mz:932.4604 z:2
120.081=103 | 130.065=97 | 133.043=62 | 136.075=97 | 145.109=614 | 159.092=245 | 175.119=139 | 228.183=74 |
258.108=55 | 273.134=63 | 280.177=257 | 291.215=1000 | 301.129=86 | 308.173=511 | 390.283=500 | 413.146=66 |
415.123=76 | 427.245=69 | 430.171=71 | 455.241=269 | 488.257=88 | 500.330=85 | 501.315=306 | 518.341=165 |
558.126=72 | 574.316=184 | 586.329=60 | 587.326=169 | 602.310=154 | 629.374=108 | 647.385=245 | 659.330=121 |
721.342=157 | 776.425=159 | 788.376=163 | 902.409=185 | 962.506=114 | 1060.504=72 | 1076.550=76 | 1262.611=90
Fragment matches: y1 (291.22), y2 (390.28), y3 (518.34), y4 (647.39), y5 (776.43), y6 (962.51), y7 (1076.55), y9 (1262.61), b1 (308.17), b2 (455.24), b3 (602.31), b4 (659.33), b5 (788.38), b6 (902.41), y3-H2O (500.33), y3-NH3 (501.32), y4-H2O (629.37), a1 (280.18), a2 (427.25), a3 (574.32), internal EQ (258.11), internal NW-CO (273.13), internal NW (301.13), internal ENW (430.17), immonium F (120.08), immonium Y (136.08), immonium W (159.09), intact tag (145.11)
Peptide call: [iTRAQ4plex]-YFFGENWEEQVK[iTRAQ4plex] - high, 99%
PTMs: an iTRAQ 4-plex tag on the N-terminus and an iTRAQ 4-plex tag on K12
Chemical formula: C83[13C]6H122N18[15N]2O24
Precursor mass error: -1.1 ppm
Bonds covered: 11 of 11
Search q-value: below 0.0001
Protein's organism: Mus musculus

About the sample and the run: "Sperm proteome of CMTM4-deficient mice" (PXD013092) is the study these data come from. Source species: Mus musculus. Cmtm4 knockout mice made by CRISPR-Cas9 show male infertility. Sperm proteins from pooled knockout and wild-type mice were compared by iTRAQ-labelled quantitative proteomics. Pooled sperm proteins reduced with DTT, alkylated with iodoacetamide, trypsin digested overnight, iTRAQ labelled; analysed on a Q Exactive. Sample details: material: sperm; itraq mix: Cmtm4 knockout and wild type. The protein sample was treated with trypsin for digestion. Instrument of acquisition: Q Exactive.